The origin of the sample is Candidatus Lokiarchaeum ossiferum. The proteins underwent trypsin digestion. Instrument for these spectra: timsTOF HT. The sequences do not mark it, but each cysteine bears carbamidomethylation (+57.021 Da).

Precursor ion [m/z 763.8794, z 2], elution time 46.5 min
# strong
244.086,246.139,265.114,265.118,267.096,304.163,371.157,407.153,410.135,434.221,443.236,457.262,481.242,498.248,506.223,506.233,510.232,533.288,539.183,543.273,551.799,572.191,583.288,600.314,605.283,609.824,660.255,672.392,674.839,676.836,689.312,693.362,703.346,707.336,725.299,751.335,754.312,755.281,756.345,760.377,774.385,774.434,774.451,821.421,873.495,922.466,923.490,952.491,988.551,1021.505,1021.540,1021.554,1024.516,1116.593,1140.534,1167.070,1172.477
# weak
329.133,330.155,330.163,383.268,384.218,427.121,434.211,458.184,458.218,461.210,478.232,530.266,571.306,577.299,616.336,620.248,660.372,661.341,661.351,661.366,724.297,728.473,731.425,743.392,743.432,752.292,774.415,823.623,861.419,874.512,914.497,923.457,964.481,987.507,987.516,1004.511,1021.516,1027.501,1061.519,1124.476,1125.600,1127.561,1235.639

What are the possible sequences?
YENVVTQLEFER
Estimated probability: 0.99

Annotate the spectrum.
922.47: y7, 1021.54: y8, 821.42: y6, 693.36: y5, 407.15: b3, 506.22: b4, 689.31: b6-NH3, 551.80: y9-H2O++, 265.12: a2, 304.16: y2, 605.28: b5, 1004.51: y8-NH3, 434.21: y3-NH3, 478.23: a4, 577.30: a5
Probably mixed in: MYDENVLQVMQR/2 at m/z 763.36, with 434.22: y3, 533.29: y4, 539.18: b4, 661.35: y5, 752.29: b6, 774.43: y6, 873.50: y7, 1116.59: y9